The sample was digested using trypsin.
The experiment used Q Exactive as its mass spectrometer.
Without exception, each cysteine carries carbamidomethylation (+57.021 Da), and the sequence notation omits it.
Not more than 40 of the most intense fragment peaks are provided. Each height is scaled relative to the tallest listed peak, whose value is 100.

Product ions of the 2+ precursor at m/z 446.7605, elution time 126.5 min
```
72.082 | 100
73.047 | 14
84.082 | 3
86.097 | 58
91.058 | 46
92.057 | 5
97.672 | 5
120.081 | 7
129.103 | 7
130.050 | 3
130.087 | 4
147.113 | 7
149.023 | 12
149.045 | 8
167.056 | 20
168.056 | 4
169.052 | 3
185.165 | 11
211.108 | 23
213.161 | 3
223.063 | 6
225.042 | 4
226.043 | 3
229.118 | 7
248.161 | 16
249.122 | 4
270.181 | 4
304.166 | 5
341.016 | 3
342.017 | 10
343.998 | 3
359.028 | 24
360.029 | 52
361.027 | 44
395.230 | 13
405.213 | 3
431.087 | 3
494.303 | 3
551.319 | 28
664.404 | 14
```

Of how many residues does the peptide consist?
It contains 8 residues.

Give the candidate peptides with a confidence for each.
(+42.01)-SVIGVFTK (prob. 0.99)

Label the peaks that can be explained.
- V immonium, 72.082
- K-NH3 immonium, 84.082
- L/I immonium, 86.097
- F immonium, 120.081
- y1-H2O, 129.103
- b1, 130.050
- y1-NH3, 130.087
- y1, 147.113
- internal-VI-CO, 185.165
- b2-H2O, 211.108
- internal-VI, 213.161
- b2, 229.118
- y2, 248.161
- internal-FT, 249.122
- internal-VIG, 270.181
- internal-GVF, 304.166
- y3, 395.230
- internal-GVFT, 405.213
- y4, 494.303
- y5, 551.319
- y6, 664.404

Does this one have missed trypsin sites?
The peptide contains none.

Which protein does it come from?
Uncharacterized protein (LtaPh_1507700, A0A640KDV4, Leishmania tarentolae), residues 2 to 9.

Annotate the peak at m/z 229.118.
The peak at m/z 229.118 belongs to b2, i.e. the first 2 residues (SV), charge 1+.